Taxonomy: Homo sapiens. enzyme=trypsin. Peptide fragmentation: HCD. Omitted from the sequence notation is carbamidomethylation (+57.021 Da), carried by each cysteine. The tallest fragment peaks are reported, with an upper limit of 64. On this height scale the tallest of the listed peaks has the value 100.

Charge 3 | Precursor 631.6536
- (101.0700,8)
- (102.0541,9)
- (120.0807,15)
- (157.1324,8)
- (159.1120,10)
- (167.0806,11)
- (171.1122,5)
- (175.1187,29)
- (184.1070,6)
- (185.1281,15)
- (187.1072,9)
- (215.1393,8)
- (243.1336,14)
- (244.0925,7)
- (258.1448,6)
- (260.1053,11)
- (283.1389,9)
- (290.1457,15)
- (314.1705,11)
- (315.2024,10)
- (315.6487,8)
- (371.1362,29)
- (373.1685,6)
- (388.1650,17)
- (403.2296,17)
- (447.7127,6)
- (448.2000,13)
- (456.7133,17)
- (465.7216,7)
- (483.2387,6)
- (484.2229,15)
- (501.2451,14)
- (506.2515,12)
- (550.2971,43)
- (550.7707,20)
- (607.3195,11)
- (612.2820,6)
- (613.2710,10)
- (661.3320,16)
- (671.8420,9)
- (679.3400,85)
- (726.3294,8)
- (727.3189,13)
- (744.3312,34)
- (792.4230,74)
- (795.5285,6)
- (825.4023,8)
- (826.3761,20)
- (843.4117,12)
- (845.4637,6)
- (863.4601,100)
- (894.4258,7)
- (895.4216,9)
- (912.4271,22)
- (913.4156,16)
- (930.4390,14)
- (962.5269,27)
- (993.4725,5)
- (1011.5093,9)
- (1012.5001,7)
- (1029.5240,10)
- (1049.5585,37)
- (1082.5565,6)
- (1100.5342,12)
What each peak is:
863.4601,y7
679.3400,y5
792.4230,y6
550.2971,y4
1049.5585,y9
744.3312,b6
175.1187,y1
371.1362,b3-17
962.5269,y8
912.4271,b8-18
826.3761,b7-17
403.2296,y3
388.1650,b3
661.3320,y5-18
913.4156,b8-17
120.0807,imm(F)
484.2229,b4-17
185.1281,internal AL
290.1457,y2
930.4390,b8
501.2451,b4
243.1336,internal LE
1100.5342,b10
314.1705,internal ALE
260.1053,b2
613.2710,b5-17
159.1120,internal VS-28
102.0541,imm(E)
187.1072,internal VS
101.0700,a1
726.3294,b6-18
215.1393,internal LE-28
157.1324,internal AL-28
244.0925,internal EN
258.1448,internal SVA
612.2820,b5-18
483.2387,b4-18
171.1122,internal VA
Suggested sequence: QMQLENVSVALEFLDR picked at isotope +1 [strong, 90%]
Modifications: none | Calculated mass: 1890.9509 Da | Intensity explained: 77% | Backbone bonds with an ion: 13 of 15 | Neutral mass: 1891.939 Da (M+1 peak) | Order not shown by the fragments: Q1-M2, E5-N6